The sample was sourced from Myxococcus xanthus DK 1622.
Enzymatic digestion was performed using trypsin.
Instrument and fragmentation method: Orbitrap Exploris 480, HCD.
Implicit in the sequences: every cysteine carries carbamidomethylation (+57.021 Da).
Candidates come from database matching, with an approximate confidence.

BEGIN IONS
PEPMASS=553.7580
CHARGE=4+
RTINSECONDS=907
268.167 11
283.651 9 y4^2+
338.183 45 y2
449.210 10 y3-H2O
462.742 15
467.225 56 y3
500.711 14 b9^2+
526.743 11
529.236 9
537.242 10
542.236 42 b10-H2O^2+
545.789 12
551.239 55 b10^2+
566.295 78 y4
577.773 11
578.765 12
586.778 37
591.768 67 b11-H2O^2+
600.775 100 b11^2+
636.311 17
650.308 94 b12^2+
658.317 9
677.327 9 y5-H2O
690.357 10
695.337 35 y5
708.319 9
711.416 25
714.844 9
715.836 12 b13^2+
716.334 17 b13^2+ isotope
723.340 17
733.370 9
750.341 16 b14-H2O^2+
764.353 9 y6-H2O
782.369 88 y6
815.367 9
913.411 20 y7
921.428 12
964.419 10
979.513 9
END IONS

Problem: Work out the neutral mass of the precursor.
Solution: 2211.003 Da, i.e. (m/z − 1.00728) × 4.

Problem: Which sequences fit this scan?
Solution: VHGTSEHHDTVVMSEVEYR
Est. probability: 0.99

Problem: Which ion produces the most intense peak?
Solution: m/z 600.775 is labelled b11^2+, which refers to the first 11 residues (VHGTSEHHDTV), charge 2+.

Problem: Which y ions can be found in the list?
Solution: y2, y3, y4, y5, y6 and y7.

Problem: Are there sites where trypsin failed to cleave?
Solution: Missed sites: 0.